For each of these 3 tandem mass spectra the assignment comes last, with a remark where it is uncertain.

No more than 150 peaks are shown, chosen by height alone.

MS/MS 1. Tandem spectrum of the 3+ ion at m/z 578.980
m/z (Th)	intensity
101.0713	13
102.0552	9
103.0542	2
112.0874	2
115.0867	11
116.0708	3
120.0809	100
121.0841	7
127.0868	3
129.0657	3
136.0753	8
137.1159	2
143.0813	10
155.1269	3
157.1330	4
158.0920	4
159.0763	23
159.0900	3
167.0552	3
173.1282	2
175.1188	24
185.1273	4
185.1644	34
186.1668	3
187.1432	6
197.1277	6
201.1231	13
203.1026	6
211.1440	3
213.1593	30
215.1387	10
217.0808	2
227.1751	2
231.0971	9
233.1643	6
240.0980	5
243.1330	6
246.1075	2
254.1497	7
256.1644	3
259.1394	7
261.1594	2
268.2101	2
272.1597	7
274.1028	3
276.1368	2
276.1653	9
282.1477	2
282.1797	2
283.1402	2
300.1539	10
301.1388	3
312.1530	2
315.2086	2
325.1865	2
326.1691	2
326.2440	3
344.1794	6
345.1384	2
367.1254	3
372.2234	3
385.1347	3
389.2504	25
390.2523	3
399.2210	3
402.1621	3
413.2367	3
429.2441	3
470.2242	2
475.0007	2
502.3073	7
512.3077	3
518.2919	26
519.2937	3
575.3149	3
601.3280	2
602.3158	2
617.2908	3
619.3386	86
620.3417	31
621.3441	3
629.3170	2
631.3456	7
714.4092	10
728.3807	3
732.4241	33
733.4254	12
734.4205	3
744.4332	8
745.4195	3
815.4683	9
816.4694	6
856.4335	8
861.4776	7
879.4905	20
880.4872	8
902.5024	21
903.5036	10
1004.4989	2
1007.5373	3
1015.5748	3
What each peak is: 175.1188: y1 +R | 276.1653: y2 +T | 389.2504: y3 +L | 518.2919: y4 +E | 619.3386: y5 +T | 732.4241: y6 +L | 879.4905: y7 +F | 213.1593: b2 +VL | 326.2440: b3 +L | 512.3077: b4 +E[Carbamidomethyl] | 728.3807: b6 +SE | 856.4335: b7 +Q | 158.0920: y1-NH3 | 259.1394: y2-NH3 | 372.2234: y3-NH3 | 601.3280: y5-H2O | 602.3158: y5-NH3 | 714.4092: y6-H2O | 861.4776: y7-H2O | 185.1644: a2 | 187.1432: internal LT-CO | 197.1277: internal LT-H2O | 203.1026: internal TE-CO | 215.1387: internal LT | 217.0808: internal SE | 227.1751: internal LL | 231.0971: internal TE | 233.1643: internal FL-CO | 243.1330: internal EL | 246.1075: internal E[Carbamidomethyl]S-CO | 261.1594: internal FL | 272.1597: internal LE[Carbamidomethyl]-CO | 274.1028: internal E[Carbamidomethyl]S | 300.1539: internal LE[Carbamidomethyl] | 326.1691: internal LTE-H2O | 344.1794: internal LTE | 345.1384: internal SEQ | 413.2367: internal LLE[Carbamidomethyl] | 101.0713: imm Q | 102.0552: imm E | 112.0874: imm R-NH3 | 120.0809: imm F | 121.0841: imm F M+1 | 186.1668: a2 M+1 | 390.2523: y3 M+1 | 519.2937: y4 M+1 | 620.3417: y5 M+1 | 621.3441: y5 M+2 | 733.4254: y6 M+1 | 880.4872: y7 M+1
First choice: VLLE[Carbamidomethyl]SEQFLTELTR
Match confidence: 65%
Competing matches: VLLESE[Carbamidomethyl]QFLTELTR 10%

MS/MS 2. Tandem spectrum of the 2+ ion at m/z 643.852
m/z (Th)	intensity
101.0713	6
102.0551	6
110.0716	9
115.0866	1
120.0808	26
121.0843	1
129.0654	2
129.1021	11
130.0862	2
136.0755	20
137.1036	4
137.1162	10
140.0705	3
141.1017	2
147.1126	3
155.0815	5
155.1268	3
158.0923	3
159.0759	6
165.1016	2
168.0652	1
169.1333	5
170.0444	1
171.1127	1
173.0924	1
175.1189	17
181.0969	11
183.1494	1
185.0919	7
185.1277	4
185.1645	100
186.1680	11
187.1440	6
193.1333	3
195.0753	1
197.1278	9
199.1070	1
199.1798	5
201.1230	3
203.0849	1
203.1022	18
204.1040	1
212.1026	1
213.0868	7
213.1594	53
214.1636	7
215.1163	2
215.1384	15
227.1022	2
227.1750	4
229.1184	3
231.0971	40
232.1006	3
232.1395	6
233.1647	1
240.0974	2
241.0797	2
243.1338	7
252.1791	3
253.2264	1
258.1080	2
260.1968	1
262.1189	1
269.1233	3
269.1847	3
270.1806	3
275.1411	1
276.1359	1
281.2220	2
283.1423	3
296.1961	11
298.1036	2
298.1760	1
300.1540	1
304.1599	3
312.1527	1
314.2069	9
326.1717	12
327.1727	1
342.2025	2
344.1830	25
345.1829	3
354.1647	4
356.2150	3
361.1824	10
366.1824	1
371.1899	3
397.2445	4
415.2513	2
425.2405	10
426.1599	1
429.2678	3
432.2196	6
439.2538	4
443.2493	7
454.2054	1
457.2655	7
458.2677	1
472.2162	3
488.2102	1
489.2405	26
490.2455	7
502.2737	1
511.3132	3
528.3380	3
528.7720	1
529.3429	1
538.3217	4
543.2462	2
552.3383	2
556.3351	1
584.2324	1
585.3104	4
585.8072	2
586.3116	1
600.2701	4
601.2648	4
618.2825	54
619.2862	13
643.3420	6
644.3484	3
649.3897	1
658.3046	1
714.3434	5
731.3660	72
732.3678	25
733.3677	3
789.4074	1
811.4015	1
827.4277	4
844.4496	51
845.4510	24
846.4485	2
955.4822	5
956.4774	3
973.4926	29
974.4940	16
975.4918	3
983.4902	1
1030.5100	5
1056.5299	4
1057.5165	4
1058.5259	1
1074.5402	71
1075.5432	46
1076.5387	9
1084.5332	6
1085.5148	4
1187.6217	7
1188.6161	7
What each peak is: 175.1189: y1 +R | 361.1824: y2 +E[Carbamidomethyl] | 489.2405: y3 +Q | 618.2825: y4 +E | 731.3660: y5 +L | 844.4496: y6 +L | 973.4926: y7 +E | 1074.5402: y8 +T | 1187.6217: y9 +L | 213.1594: b2 +VL | 314.2069: b3 +T | 443.2493: b4 +E | 556.3351: b5 +L | 158.0923: y1-NH3 | 472.2162: y3-NH3 | 600.2701: y4-H2O | 714.3434: y5-NH3 | 827.4277: y6-NH3 | 955.4822: y7-H2O | 1056.5299: y8-H2O | 1057.5165: y8-NH3 | 528.7720: y8-H2O²⁺ | 585.3104: y9-H2O²⁺ | 296.1961: b3-H2O | 425.2405: b4-H2O | 538.3217: b5-H2O | 185.1645: a2 | 415.2513: a4 | 528.3380: a5 | 187.1440: internal LT-CO | 197.1278: internal LT-H2O | 199.1798: internal LL-CO | 203.1022: internal TE-CO | 213.0868: internal TE-H2O | 215.1384: internal LT | 227.1750: internal LL | 231.0971: internal TE | 240.0974: internal EQ-H2O | 243.1338: internal EL | 258.1080: internal EQ | 326.1717: internal LTE-H2O | 344.1830: internal LTE | 356.2150: internal ELL | 371.1899: internal LEQ | 457.2655: internal LTEL | 101.0713: imm Q | 102.0551: imm E | 186.1680: a2 M+1 | 204.1040: internal TE-CO M+1 | 214.1636: b2 M+1 | 232.1006: internal TE M+1 | 327.1727: internal LTE-H2O M+1 | 345.1829: internal LTE M+1 | 458.2677: internal LTEL M+1 | 490.2455: y3 M+1 | 529.3429: a5 M+1 | 585.8072: y9-H2O²⁺ M+1 | 586.3116: y9-H2O²⁺ M+2 | 619.2862: y4 M+1 | 732.3678: y5 M+1 | 733.3677: y5 M+2 | 845.4510: y6 M+1 | 846.4485: y6 M+2 | 956.4774: y7-H2O M+1 | 974.4940: y7 M+1 | 975.4918: y7 M+2 | 1058.5259: y8-NH3 M+1 | 1075.5432: y8 M+1 | 1076.5387: y8 M+2 | 1188.6161: y9 M+1
First choice: VLTELLEQE[Carbamidomethyl]R
Match confidence: 75%

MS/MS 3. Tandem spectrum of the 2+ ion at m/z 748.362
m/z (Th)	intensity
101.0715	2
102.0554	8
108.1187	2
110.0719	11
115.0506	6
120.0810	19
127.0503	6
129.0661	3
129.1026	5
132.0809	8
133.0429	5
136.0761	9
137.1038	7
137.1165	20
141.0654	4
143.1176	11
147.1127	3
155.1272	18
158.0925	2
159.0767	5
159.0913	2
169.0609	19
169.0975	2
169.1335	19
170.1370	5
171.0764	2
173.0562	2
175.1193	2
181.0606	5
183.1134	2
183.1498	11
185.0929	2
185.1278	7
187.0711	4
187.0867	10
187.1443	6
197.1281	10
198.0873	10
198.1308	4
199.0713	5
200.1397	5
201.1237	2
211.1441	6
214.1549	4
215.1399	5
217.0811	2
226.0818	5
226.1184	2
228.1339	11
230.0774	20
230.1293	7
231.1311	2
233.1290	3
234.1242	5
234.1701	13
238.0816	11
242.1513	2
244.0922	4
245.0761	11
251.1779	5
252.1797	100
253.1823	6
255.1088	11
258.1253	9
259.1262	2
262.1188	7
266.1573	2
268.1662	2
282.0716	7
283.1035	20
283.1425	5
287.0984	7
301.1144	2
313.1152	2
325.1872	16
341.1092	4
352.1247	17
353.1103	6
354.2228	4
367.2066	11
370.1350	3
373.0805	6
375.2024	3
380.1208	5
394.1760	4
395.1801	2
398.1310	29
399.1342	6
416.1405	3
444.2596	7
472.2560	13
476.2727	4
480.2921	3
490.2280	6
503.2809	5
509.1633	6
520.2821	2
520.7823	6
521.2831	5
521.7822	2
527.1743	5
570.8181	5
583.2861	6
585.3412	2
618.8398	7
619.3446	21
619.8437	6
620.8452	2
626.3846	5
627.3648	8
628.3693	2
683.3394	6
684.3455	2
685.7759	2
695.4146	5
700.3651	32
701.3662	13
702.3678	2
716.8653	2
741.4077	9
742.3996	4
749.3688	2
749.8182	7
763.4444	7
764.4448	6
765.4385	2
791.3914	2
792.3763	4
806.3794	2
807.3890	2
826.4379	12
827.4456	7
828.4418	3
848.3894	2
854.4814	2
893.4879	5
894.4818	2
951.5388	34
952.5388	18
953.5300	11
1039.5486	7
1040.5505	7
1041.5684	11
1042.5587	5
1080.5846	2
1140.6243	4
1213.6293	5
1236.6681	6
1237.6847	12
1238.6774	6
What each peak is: 155.1272: y1 +K[Label:13C(6)15N(2)] | 252.1797: y2 +P | 367.2066: y3 +D | 480.2921: y4 +L | 627.3648: y5 +F | 741.4077: y6 +N | 854.4814: y7 +L | 951.5388: y8 +P | 476.2727: y8²⁺ | 1080.5846: y9 +E | 187.0711: b2 +EG | 244.0922: b3 +G | 301.1144: b4 +G | 416.1405: b5 +D | 137.1165: y1-H2O | 234.1701: y2-H2O | 169.0609: b2-H2O | 226.0818: b3-H2O | 283.1035: b4-H2O | 398.1310: b5-H2O | 527.1743: b6-H2O | 102.0554: a1 | 159.0767: a2 | 230.0774: internal GGD | 287.0984: internal GGGD | 325.1872: internal PLN | 375.2024: internal LNF | 472.2560: internal PLNF | 490.2280: internal NFLD | 585.3412: internal PLNFL | 700.3651: internal PLNFLD | 120.0810: imm F | 253.1823: y2 M+1 | 399.1342: b5-H2O M+1 | 628.3693: y5 M+1 | 701.3662: internal PLNFLD M+1 | 702.3678: internal PLNFLD M+2 | 952.5388: y8 M+1
First choice: EGGGDEPLNFLDPK[Label:13C(6)15N(2)]
Match confidence: 99%
Modified residues: a heavy SILAC label on K14
Order not shown by the fragments: E1-G2

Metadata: The sample is from Homo sapiens. Sample conditions: strain: HEK293T; material: nuclear extract pull-down; extract: mononucleosome pull-down, in-gel digest; bait: H2AK119ub1 mononucleosome and unmodified H2A mononucleosome mixed. Digestion protease: trypsin. Fragmentation was carried out by HCD, with Q Exactive as the instrument.